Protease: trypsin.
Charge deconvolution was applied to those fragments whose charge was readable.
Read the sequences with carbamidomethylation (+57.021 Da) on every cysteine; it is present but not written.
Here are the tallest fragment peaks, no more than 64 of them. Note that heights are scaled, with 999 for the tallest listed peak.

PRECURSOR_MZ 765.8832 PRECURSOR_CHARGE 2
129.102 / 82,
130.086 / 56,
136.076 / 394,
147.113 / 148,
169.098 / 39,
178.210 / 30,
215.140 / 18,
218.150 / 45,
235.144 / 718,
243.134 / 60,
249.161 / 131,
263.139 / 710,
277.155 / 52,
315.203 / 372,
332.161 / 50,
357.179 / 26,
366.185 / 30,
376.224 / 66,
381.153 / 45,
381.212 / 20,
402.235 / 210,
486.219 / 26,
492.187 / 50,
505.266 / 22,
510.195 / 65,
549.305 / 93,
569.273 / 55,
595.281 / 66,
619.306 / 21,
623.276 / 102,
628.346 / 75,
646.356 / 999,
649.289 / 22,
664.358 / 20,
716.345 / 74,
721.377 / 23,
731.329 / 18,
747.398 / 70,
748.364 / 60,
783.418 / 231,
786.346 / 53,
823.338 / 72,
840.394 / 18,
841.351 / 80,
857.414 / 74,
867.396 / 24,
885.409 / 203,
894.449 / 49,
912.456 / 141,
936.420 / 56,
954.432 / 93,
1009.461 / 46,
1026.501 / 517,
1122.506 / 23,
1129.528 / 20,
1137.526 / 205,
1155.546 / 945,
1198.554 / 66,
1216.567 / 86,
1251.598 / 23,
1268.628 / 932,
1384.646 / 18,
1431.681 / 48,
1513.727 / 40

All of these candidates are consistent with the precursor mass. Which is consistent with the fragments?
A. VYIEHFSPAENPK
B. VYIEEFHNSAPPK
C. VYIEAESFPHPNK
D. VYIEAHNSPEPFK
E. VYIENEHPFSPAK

VYIENEHPFSPAK, option E.

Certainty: 0.99
Fragment matches: 646.356 = y6; 1155.546 = y10; 1268.628 = y11; 235.144 = a2; 263.139 = b2; 1026.501 = y9; 136.076 = imm(Y); 315.203 = y3; 783.418 = y7; 402.235 = y4; 1137.526 = y10-H2O; 885.409 = b7; 147.113 = y1; 912.456 = y8; 249.161 = int YI-CO; 549.305 = y5; 1216.567 = b10; 129.102 = y1-H2O; 628.346 = y6-H2O; 857.414 = a7; 716.345 = y12 2+; 376.224 = b3; 1198.554 = b10-H2O; 510.195 = int ENEH; 243.134 = int IE; 130.086 = y1-NH3; 569.273 = y10-H2O 2+; 277.155 = int YI; 332.161 = int PFS; 894.449 = y8-H2O; 1431.681 = y12; 381.153 = int NEH; 218.150 = y2; 169.098 = int PA; 357.179 = int IEN; 486.219 = int IENE; 867.396 = b7-H2O; 1251.598 = y11-NH3; 505.266 = b4; 619.306 = b5; 1129.528 = b9; 731.329 = b6-NH3; 215.140 = int IE-CO; 1384.646 = b12